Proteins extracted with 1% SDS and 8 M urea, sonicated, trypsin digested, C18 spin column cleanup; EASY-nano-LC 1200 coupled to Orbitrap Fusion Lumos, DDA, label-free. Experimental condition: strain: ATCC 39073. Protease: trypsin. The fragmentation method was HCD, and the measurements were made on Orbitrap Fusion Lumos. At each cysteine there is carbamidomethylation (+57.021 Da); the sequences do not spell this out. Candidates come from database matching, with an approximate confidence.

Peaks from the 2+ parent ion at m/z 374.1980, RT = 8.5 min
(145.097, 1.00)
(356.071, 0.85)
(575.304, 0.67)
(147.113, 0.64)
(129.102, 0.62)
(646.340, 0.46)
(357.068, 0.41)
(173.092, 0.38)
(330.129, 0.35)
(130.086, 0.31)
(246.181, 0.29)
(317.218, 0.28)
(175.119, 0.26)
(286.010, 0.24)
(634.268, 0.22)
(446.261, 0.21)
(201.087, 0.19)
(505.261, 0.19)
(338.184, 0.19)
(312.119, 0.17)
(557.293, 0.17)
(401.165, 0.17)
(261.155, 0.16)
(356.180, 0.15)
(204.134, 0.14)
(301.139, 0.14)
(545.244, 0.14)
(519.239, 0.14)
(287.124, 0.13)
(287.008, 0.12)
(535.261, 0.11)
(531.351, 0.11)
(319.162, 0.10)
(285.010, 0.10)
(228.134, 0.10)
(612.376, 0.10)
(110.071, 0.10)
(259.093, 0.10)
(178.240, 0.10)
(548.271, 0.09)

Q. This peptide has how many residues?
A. It contains 7 residues.

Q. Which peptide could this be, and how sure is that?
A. TAEEAVK
P(correct): 0.99

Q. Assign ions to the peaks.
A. 145.097 a2; 575.304 y5; 147.113 y1; 129.102 y1-H2O; 646.340 y6; 173.092 b2; 330.129 int. AEE; 130.086 y1-NH3; 246.181 y2; 317.218 y3; 446.261 y4; 201.087 int. AE; 312.119 int. AEE-H2O; 557.293 y5-H2O; 401.165 int. AEEA; 259.093 int. EE

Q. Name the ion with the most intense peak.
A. Assignment for m/z 145.097: a2, i.e. the first 2 residues (TA), charge 1+, minus CO.